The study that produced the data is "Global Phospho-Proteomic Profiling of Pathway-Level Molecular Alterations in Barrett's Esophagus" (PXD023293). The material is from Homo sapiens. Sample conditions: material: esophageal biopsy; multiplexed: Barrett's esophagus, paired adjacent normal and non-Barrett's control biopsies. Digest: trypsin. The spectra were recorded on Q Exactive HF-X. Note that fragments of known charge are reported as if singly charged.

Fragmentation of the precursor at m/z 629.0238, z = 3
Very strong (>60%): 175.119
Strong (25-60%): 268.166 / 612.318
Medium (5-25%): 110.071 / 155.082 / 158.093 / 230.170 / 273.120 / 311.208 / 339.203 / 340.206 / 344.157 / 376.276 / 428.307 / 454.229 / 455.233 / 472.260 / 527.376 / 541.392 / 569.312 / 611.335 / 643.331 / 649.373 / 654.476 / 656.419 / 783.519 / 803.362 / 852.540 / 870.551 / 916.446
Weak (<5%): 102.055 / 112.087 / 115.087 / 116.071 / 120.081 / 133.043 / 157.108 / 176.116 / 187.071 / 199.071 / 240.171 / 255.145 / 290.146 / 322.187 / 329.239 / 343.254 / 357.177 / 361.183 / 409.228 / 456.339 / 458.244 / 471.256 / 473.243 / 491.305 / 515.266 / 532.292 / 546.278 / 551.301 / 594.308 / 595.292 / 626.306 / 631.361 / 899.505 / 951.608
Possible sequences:
* [TMT6plex]-VVIIESVLC[Carbamidomethyl]PSHFR | firm
Mods: a TMT 6/10/11-plex tag on the N-terminus and carbamidomethylation on C9 | Theoretical neutral mass: 1884.0494 Da | Share of listed intensity explained: 50% | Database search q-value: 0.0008 | Measured neutral mass: 1884.050 Da | Stretches of unproven order: S11-H12
Matched peaks:
175.119: y1
541.392: b3
643.331: y5
654.476: b4
428.307: b2
852.540: b6-H2O
803.362: y6
783.519: b5
916.446: y7
870.551: b6
110.071: H immonium
230.170: tag ion
158.093: y1-NH3
102.055: E immonium
133.043: C(cam) immonium
329.239: b1
112.087: R-NH3 immonium
951.608: b7-H2O
546.278: y4
157.108: y1-H2O
626.306: y5-NH3
322.187: y2
120.081: F immonium